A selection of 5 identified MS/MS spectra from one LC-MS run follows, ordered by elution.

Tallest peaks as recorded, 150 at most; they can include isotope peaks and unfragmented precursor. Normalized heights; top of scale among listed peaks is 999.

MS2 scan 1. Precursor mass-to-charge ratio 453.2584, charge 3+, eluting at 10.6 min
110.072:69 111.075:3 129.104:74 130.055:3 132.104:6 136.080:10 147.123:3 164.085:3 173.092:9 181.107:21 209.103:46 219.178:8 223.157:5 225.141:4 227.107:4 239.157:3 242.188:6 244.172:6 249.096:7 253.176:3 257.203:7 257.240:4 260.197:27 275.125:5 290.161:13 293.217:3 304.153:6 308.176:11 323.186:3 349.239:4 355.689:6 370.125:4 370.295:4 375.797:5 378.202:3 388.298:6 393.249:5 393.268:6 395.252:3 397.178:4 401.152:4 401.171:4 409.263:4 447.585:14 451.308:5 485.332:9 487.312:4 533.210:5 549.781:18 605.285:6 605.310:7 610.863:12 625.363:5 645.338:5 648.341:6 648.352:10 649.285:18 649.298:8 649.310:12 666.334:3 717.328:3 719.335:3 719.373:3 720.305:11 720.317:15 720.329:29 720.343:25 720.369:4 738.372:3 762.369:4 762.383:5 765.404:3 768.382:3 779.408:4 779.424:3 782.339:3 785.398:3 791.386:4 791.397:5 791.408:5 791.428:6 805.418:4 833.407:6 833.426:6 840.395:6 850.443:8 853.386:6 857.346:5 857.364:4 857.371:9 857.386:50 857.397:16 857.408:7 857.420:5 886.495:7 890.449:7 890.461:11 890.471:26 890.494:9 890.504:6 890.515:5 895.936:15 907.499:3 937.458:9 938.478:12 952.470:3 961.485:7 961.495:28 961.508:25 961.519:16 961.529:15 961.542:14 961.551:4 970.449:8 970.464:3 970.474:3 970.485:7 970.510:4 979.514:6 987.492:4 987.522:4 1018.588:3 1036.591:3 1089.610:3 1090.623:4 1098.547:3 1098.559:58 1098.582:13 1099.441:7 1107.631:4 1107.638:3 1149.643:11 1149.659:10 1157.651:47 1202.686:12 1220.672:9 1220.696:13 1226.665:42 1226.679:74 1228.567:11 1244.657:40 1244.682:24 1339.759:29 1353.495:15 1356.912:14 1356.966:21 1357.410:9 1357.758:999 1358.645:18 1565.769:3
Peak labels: {"110.072": "immonium H", "111.075": "immonium H iso1", "132.104": "y1", "181.107": "a2", "209.103": "b2", "242.188": "y2-H2O", "260.197": "y2", "290.161": "b3-H2O", "308.176": "b3", "388.298": "y3", "447.585": "parent-NH3^3", "549.781": "b9^2", "605.310": "b10-NH3^2", "610.863": "y10^2", "857.386": "b7", "952.470": "b8-H2O", "970.474": "b8", "1098.559": "b9", "1149.659": "y9", "1202.686": "y10-H2O", "1220.696": "y10", "1226.665": "b10", "1357.758": "parent"}
Call: HAVYRDDLKKL [very likely]
Calculated mass: 1356.7514 Da
Intensity explained: 55%
Cleavages seen: 7 of 10

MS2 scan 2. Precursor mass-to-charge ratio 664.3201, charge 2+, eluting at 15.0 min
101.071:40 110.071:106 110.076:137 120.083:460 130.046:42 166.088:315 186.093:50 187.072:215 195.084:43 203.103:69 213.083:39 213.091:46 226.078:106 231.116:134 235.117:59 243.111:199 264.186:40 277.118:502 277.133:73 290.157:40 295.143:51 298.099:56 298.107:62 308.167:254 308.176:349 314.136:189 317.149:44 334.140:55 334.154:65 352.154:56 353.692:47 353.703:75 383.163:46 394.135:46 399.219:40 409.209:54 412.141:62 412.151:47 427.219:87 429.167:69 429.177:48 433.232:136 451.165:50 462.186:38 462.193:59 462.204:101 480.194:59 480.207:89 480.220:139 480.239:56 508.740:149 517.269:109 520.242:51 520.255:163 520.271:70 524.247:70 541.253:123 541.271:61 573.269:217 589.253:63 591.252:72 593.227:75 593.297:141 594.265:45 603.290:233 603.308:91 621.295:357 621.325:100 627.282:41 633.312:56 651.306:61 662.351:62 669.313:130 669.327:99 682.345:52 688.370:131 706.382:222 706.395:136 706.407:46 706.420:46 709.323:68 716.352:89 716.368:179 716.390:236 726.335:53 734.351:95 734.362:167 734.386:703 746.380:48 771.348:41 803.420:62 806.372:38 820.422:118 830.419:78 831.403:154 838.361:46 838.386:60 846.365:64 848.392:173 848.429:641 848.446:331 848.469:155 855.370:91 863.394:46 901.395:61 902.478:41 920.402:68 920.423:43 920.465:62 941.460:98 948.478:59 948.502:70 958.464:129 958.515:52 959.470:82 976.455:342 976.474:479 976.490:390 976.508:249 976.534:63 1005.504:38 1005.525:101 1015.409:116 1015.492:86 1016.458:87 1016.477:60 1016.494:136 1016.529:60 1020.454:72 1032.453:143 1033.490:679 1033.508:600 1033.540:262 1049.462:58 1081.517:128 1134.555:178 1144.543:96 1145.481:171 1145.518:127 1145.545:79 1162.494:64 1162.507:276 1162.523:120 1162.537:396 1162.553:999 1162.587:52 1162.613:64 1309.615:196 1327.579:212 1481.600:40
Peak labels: {"101.071": "immonium Q", "110.071": "immonium H", "120.083": "immonium F", "166.088": "y1", "187.072": "int(GE)", "243.111": "int(NQ)", "277.118": "y2-H2O", "290.157": "b3-H2O", "308.176": "b3", "314.136": "int(PDT)", "334.140": "y3-H2O", "352.154": "y3", "427.219": "int(PDTL)", "429.177": "int(NQGE)", "462.204": "y4-H2O", "480.207": "y4", "480.239": "b9-NH3^2", "508.740": "b10-NH3^2", "520.255": "b5", "573.269": "b11-NH3^2", "594.265": "y5", "603.290": "b6-H2O", "621.295": "b6", "669.327": "int(PDTLNQ)", "706.395": "a7", "716.368": "b7-H2O", "734.386": "b7", "830.419": "b8-H2O", "831.403": "b8-NH3", "848.429": "b8", "958.464": "b9-H2O", "959.470": "b9-H2O iso1", "976.490": "b9", "1015.492": "b10-H2O", "1016.477": "b10-NH3", "1020.454": "y9", "1033.508": "b10", "1134.555": "a11", "1144.543": "b11-H2O", "1145.518": "b11-NH3", "1145.545": "b11-H2O iso1", "1162.553": "b11"}
Call: LGHPDTLNQGEF [near certain]
Calculated mass: 1326.6204 Da
Intensity explained: 44%
Cleavages seen: 8 of 11

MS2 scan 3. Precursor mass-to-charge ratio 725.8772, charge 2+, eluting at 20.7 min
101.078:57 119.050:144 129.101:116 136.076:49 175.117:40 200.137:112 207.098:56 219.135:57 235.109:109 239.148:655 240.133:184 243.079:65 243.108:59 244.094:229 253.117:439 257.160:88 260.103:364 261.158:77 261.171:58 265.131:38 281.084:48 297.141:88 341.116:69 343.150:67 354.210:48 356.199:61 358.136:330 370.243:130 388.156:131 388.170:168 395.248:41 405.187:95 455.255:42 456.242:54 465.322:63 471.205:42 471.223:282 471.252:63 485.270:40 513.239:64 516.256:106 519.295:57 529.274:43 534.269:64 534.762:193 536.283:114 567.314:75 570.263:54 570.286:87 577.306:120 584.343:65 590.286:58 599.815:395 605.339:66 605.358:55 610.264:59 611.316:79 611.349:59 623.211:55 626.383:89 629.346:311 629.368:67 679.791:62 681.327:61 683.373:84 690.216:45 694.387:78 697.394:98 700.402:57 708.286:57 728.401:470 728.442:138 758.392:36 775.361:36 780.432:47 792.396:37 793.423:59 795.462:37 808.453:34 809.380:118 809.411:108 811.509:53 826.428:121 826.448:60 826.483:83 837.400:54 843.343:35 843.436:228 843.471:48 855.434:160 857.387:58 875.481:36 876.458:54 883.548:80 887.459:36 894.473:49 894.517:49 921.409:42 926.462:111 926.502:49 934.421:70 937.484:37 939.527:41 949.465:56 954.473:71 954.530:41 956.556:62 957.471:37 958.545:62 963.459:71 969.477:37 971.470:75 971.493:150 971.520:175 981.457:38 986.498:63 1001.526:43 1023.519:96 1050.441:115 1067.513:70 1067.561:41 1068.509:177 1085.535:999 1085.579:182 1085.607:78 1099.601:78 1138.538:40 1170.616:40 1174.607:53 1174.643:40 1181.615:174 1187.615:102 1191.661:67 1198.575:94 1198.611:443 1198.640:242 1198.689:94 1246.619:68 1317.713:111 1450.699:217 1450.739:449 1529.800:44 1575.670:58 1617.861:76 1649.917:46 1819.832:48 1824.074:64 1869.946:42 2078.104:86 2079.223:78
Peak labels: {"235.109": "y2-H2O", "243.079": "b2-NH3", "253.117": "y2", "260.103": "b2", "356.199": "b6-NH3^2", "358.136": "int(DQN)", "370.243": "int(QKL)", "388.170": "b3", "456.242": "int(LVDQ)", "516.256": "b4", "534.269": "b9-H2O^2", "534.762": "b9-NH3^2", "590.286": "y5-H2O", "599.815": "b10^2", "629.346": "b5", "728.401": "b6", "843.436": "b7", "954.473": "b8-NH3", "971.493": "b8", "1067.513": "b9-H2O", "1068.509": "b9-NH3", "1085.535": "b9", "1174.607": "y10-NH3", "1181.615": "b10-NH3", "1198.611": "b10"}
Call: MQQKLVDQNIFS [near certain]
Calculated mass: 1449.7286 Da
Intensity explained: 36%
Cleavages seen: 9 of 11

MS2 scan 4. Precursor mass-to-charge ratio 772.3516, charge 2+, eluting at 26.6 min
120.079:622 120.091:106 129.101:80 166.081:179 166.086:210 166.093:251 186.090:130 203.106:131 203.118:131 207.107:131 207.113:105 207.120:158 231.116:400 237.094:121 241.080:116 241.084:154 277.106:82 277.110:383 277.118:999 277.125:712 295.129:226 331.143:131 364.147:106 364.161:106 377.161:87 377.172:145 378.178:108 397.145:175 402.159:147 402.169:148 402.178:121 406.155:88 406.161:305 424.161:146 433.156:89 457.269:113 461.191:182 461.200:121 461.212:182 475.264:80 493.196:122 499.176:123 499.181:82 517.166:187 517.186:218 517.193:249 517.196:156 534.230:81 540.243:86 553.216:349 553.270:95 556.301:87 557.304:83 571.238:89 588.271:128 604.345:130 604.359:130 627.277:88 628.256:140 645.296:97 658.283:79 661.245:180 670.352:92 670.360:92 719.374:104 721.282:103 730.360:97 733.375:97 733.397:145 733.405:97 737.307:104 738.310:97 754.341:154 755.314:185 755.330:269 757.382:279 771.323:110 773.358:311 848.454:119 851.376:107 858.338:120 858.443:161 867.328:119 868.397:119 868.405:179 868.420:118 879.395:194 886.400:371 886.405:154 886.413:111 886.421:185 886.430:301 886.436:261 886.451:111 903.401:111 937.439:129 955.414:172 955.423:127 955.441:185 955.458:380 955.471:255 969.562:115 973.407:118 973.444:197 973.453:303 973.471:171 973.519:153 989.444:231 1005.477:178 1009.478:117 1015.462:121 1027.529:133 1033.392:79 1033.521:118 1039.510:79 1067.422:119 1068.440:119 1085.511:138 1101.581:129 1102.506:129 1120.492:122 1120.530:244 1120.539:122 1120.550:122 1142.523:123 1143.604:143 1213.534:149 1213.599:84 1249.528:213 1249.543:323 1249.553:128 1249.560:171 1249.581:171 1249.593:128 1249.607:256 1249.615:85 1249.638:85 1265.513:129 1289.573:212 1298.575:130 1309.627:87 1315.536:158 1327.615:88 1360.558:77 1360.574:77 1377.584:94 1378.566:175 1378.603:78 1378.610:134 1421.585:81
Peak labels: {"120.079": "immonium F", "166.086": "y1", "277.118": "y2-H2O", "295.129": "y2", "364.147": "int(SFE)", "402.159": "b4", "406.161": "y3-H2O", "493.196": "int(SFEE)", "499.176": "b5-H2O", "517.186": "b5", "571.238": "y4", "627.277": "b6-H2O", "628.256": "b6-NH3", "658.283": "y5", "755.330": "b7-H2O", "868.420": "b8-H2O", "886.430": "b8", "955.441": "b9-H2O", "973.453": "b9", "1009.478": "y8-H2O", "1027.529": "y8", "1102.506": "b10-H2O", "1120.530": "b10", "1142.523": "y9", "1249.560": "b11", "1309.627": "y11-H2O", "1327.615": "y11", "1360.574": "b12-H2O", "1378.610": "b12"}
Call: DTNADKQLSFEEF [very likely]
Calculated mass: 1542.6838 Da
Intensity explained: 24%
Cleavages seen: 8 of 12

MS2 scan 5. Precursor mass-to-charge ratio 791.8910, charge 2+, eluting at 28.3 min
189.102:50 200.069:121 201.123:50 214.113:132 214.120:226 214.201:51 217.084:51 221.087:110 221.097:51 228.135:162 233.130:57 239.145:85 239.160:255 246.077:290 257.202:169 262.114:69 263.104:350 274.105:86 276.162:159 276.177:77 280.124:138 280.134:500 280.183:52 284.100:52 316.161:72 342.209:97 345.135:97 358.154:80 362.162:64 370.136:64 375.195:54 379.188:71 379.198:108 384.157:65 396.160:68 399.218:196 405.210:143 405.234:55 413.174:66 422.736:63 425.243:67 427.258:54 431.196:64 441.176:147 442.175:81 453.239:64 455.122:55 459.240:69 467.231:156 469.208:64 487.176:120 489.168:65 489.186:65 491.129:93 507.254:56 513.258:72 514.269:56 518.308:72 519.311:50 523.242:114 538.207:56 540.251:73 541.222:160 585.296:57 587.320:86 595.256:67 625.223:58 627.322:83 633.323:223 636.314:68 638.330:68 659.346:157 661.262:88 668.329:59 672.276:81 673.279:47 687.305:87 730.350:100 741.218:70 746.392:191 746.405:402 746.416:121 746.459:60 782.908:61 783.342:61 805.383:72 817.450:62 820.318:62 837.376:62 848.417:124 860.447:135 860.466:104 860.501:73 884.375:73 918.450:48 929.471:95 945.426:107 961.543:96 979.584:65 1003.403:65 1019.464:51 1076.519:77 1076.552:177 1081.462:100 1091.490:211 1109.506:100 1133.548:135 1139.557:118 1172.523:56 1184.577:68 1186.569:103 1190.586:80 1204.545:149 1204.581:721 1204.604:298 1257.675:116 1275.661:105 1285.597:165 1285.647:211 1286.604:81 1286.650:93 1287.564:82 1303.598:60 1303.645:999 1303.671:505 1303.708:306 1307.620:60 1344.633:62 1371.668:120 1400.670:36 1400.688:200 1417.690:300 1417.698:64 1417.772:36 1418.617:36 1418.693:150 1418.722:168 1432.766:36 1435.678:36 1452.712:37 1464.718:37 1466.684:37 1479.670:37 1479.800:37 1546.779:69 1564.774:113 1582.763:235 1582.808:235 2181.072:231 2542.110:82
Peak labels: {"228.135": "int(GAV)", "263.104": "y2-NH3", "274.105": "int(TDG)", "280.134": "y2", "379.198": "y3", "405.210": "b3", "507.254": "y5", "633.323": "b5", "746.405": "b6", "837.376": "y8", "860.447": "b7", "1076.519": "b9", "1133.548": "b10", "1186.569": "b11-H2O", "1204.581": "b11", "1275.661": "a12", "1285.647": "b12-H2O", "1286.650": "b12-H2O iso1", "1303.645": "b12", "1307.620": "y12", "1400.688": "b13-NH3", "1417.698": "b13", "1435.678": "y13", "1582.763": "parent"}
Call: FKELDINTDGAVNF [near certain]
Calculated mass: 1581.7675 Da
Intensity explained: 30%
Cleavages seen: 11 of 13

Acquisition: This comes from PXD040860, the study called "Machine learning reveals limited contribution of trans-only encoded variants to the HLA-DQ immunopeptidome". The sample derives from Homo sapiens. Conditions of this sample: run type: fraction series; strain: IHW09084; material: HLA-homozygous B lymphoblastoid cells; medium: RPMI with 15% fetal bovine serum and sodium pyruvate; extract: HLA-DQ-bound peptides (SPVL3 antibody affinity eluate); fraction: RP-HPLC fraction 16. Keep in mind that nobody digested this sample with a protease before measuring it. Instrument for these spectra: TripleTOF 5600.